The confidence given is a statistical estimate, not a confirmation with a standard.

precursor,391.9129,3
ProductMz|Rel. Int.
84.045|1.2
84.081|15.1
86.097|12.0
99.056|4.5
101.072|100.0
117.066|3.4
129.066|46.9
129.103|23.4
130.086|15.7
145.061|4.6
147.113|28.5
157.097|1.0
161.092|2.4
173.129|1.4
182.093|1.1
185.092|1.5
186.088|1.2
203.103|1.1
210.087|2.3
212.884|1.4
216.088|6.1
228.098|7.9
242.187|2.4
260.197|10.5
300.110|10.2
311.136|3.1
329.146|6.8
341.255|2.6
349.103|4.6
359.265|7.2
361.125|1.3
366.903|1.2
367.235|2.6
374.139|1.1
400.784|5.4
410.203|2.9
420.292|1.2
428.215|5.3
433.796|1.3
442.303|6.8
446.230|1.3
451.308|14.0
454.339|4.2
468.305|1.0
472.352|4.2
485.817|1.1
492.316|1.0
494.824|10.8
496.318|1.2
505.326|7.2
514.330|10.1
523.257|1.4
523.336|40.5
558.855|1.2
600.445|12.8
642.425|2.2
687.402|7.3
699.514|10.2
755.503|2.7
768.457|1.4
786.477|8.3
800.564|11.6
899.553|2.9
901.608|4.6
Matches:
1. GAGSTTVKIVLK (firm, 99%)
Mass error: +3.4 ppm
Explained intensity: 79%
Bond coverage: 11 of 11
Organism: Homo sapiens
Residues whose order the peaks leave open: none
Ions assigned: 101.07 = a2; 129.07 = b2; 523.34 = y10++; 147.11 = y1; 129.10 = y1-H2O; 130.09 = y1-NH3; 84.08 = imm(K-NH3); 451.31 = y8++; 600.45 = y5; 86.10 = imm(L/I); 800.56 = y7; 494.82 = y9++; 260.20 = y2; 699.51 = y6; 514.33 = y10-H2O++; 359.27 = y3; 442.30 = y8-H2O++; 400.78 = y7++; 901.61 = y8; 145.06 = int GS; 472.35 = y4; 454.34 = y4-H2O; 117.07 = int GS-CO; 341.26 = y3-H2O; 242.19 = y2-H2O; 185.09 = int TT-H2O; 186.09 = b3; 558.86 = y11++; 485.82 = y9-H2O++; 203.10 = int TT

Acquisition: Sample source (organism): Homo sapiens. Sample details: material: breast milk. enzyme=trypsin. Fragmentation mode: HCD.